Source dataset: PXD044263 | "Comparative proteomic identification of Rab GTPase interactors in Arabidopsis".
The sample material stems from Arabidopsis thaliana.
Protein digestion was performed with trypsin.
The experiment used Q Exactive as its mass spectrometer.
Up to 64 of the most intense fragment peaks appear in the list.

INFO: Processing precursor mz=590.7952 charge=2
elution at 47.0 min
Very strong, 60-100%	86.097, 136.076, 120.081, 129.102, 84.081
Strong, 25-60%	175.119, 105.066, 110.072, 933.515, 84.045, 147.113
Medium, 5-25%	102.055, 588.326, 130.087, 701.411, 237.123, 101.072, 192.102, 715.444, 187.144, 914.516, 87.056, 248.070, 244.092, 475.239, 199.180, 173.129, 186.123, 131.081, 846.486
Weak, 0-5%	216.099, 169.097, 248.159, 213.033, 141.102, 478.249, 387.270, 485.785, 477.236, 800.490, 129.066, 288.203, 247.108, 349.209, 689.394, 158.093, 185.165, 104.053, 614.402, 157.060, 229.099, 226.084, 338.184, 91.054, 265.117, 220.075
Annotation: 175.119 is y(1)+ +R, 288.203 is y(2)+ +L, 387.270 is y(3)+ +V, 614.402 is y(5)+ +QV, 715.444 is y(6)+ +T, 846.486 is y(7)+ +M, 933.515 is y(8)+ +S, 248.070 is b(2)+ +SC(cam), 158.093 is y(1)-NH3+, 220.075 is a(2)+, 84.045 is immonium Q-NH3, 86.097 is immonium L/I, 101.072 is immonium Q, 104.053 is immonium M
Rank 1: SC(cam)SMTQVVLR
Assignment confidence: 99%
PTMs: carbamidomethylation on C2 | Chemical formula: C47H85N15O16S2 | Theoretical neutral mass: 1179.5740 Da | Bond coverage: 7 of 9 | Neutral mass: 1179.576 Da | Order not shown by the fragments: S1-C2, Q6-V7
Probably co-isolated: YTNVILHYR (2+), giving 265.117 is b(2)+, 338.184 is y(2)+, 475.239 is y(3)+, 588.326 is y(4)+, 701.411 is y(5)+, 914.516 is y(7)+